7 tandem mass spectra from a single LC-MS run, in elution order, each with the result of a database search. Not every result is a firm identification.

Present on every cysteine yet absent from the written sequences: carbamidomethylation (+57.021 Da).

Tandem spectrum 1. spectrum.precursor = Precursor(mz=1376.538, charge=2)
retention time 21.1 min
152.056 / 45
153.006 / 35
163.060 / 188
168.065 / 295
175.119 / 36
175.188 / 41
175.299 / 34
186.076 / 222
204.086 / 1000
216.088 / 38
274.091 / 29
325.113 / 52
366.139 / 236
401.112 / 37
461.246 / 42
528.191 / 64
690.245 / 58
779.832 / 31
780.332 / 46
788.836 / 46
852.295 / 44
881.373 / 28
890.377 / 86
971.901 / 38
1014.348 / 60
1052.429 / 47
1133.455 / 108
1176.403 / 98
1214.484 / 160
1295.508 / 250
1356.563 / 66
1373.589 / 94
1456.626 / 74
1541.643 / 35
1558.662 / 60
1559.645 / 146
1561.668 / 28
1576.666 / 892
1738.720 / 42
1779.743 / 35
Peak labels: 204.086 (oxonium HexNAc); 1576.666 (Y1); 168.065 (oxonium HexNAc-2H2O); 366.139 (oxonium HexHexNAc); 186.076 (oxonium HexNAc-H2O); 1133.455 (Y5²⁺); 1373.589 (Y0); 890.377 (Y2²⁺); 528.191 (oxonium Hex2HexNAc); 1052.429 (Y4²⁺); 788.836 (Y1²⁺); 461.246 (y4); 401.112 (b3-NH3); 175.119 (y1); 1779.743 (Y2)
Best hit: QECYAFNGTQR plus an N-glycan near 1378 Da; its composition is open [probable]

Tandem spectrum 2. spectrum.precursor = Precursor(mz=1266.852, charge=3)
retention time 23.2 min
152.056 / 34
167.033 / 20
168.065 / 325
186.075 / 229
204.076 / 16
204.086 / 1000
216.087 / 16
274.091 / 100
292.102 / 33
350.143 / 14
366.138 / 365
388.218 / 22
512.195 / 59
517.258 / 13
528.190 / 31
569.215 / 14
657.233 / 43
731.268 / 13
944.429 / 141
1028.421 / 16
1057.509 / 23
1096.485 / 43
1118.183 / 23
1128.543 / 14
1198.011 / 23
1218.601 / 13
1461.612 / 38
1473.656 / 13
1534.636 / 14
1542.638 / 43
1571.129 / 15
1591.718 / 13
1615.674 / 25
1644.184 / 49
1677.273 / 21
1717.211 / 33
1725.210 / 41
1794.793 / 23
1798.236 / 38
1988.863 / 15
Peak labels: 204.086 (oxonium HexNAc); 366.138 (oxonium HexHexNAc); 168.065 (oxonium HexNAc-2H2O); 186.075 (oxonium HexNAc-H2O); 944.429 (y9); 512.195 (oxonium HexHexNAcFuc); 1096.485 (Y1²⁺); 528.190 (oxonium Hex2HexNAc); 1057.509 (y10); 1198.011 (Y2²⁺); 388.218 (y4); 1028.421 (b9-NH3); 1988.863 (Y0); 1128.543 (y11); 517.258 (y5); 1473.656 (y14)
Best hit: WNNTGCQALPSQDEGPSK plus an N-glycan near 1810 Da; its composition is open [probable]

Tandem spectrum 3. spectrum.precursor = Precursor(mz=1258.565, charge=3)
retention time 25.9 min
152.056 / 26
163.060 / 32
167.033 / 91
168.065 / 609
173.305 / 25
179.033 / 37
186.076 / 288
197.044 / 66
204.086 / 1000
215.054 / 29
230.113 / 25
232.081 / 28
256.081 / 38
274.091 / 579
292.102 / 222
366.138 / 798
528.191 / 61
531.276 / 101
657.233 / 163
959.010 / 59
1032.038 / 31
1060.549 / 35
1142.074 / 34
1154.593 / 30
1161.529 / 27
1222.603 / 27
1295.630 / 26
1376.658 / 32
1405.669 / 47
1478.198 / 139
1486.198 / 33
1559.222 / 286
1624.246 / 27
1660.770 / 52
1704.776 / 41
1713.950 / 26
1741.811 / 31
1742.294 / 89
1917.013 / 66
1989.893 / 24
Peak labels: no assignments
Best hit: unidentified

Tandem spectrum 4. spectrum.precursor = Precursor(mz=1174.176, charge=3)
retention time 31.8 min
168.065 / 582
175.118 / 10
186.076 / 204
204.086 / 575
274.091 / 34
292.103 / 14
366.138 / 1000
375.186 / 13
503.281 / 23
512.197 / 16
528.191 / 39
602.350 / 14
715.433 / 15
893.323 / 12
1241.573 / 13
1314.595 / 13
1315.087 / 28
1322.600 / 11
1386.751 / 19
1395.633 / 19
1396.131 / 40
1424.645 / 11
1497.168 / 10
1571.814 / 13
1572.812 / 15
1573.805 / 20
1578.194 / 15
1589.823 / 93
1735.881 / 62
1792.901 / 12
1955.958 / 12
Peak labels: 366.138 (oxonium HexHexNAc); 168.065 (oxonium HexNAc-2H2O); 204.086 (oxonium HexNAc); 186.076 (oxonium HexNAc-H2O); 1589.823 (Y1); 1735.881 (Y1+Fuc); 528.191 (oxonium Hex2HexNAc); 503.281 (y4); 1386.751 (Y0); 512.197 (oxonium HexHexNAcFuc); 715.433 (y6); 602.350 (y5); 1792.901 (Y2)
Best hit: EVNDTLLVNELK with an N-glycan of about 2134 Da, composition not settled [probable]

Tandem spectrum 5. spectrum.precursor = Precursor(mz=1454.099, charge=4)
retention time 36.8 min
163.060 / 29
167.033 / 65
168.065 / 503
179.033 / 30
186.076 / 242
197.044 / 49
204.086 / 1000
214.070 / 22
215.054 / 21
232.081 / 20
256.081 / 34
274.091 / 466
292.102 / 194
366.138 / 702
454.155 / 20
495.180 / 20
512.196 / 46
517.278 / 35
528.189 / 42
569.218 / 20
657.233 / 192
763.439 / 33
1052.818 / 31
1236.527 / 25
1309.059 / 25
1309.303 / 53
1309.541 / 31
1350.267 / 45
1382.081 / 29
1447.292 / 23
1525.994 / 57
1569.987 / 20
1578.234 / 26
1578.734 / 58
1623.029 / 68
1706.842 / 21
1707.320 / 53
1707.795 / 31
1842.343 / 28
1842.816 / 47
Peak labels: no assignments
Best hit: unassigned

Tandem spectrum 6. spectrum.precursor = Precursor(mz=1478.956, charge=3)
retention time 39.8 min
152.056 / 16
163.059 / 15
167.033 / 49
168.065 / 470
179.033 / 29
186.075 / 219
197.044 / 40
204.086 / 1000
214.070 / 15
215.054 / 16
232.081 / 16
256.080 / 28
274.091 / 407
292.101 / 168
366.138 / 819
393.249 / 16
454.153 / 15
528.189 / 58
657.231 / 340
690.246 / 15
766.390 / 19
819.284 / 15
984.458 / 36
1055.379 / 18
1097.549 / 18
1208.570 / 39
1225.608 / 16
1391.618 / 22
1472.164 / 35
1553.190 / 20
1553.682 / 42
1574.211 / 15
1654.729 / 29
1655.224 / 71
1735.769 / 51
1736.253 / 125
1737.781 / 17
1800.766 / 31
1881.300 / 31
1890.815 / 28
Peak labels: 204.086 (oxonium HexNAc); 366.138 (oxonium HexHexNAc); 168.065 (oxonium HexNAc-2H2O); 274.091 (oxonium NeuAc-H2O); 657.231 (oxonium HexHexNAcNeuAc); 186.075 (oxonium HexNAc-H2O); 292.101 (oxonium NeuAc); 528.189 (oxonium Hex2HexNAc); 1553.682 (Y5²⁺ isotope); 1208.570 (y11-NH3); 984.458 (y9); 1472.164 (Y4²⁺); 1553.190 (Y5²⁺); 766.390 (y7); 1097.549 (y10); 393.249 (y3); 1225.608 (y11)
Best hit: TLN[Glycan:HexNAc4Hex6Fuc1NeuAc1]QSSDELQLSMGNAMFVK [probable]
Chemical formula: C178H292N30O95S2

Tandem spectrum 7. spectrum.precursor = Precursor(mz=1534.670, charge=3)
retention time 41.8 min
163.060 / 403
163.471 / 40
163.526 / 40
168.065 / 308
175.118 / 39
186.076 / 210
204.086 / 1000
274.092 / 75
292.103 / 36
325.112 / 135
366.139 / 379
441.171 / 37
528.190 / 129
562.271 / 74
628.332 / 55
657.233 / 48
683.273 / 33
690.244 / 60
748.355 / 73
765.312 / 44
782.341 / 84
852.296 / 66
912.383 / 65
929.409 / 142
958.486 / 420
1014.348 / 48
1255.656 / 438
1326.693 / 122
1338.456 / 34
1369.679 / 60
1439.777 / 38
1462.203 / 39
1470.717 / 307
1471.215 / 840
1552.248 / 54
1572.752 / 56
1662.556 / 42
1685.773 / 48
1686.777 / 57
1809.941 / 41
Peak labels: no assignments
Best hit: no peptide assigned

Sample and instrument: The digest was prepared with trypsin. Peptide fragmentation: HCD.